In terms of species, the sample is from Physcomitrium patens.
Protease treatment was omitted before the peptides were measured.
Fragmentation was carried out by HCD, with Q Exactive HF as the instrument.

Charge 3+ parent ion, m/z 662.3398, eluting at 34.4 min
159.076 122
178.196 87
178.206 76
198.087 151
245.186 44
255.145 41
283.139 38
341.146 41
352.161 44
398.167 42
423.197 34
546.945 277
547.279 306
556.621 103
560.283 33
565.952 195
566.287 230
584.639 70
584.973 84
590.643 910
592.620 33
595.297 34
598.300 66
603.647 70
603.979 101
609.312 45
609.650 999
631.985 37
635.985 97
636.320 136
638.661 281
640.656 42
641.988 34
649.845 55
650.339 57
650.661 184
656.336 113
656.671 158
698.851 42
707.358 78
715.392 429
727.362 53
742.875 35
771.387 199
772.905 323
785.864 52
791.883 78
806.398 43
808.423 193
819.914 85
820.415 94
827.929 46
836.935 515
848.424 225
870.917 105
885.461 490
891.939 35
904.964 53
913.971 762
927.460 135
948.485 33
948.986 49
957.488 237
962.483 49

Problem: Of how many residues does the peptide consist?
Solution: Peptide length = 20 residues.

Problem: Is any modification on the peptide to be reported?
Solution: Negative.

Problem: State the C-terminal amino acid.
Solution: L/I, that is, leucine or isoleucine.

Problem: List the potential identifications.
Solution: ASGPGADGAERTARKADELL
How sure: very strong

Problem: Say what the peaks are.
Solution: 159.076 (b2), 198.087 (b3-H2O), 245.186 (y2), 283.139 (int GPGA), 341.146 (int PGAD), 352.161 (b5-H2O), 398.167 (int PGADG), 423.197 (b6-H2O), 590.643 (y17+++), 609.650 (y18+++), 638.661 (y19+++), 656.336 (prec-H2O+++), 656.671 (prec-NH3+++), 715.392 (y13++), 772.905 (y14++), 806.398 (b17++), 808.423 (y15++), 827.929 (y16-H2O++), 836.935 (y16++), 870.917 (b18++), 885.461 (y17++), 904.964 (y18-H2O++), 913.971 (y18++), 927.460 (b19++), 948.485 (y19-H2O++), 948.986 (y19-H2O++ iso1), 957.488 (y19++)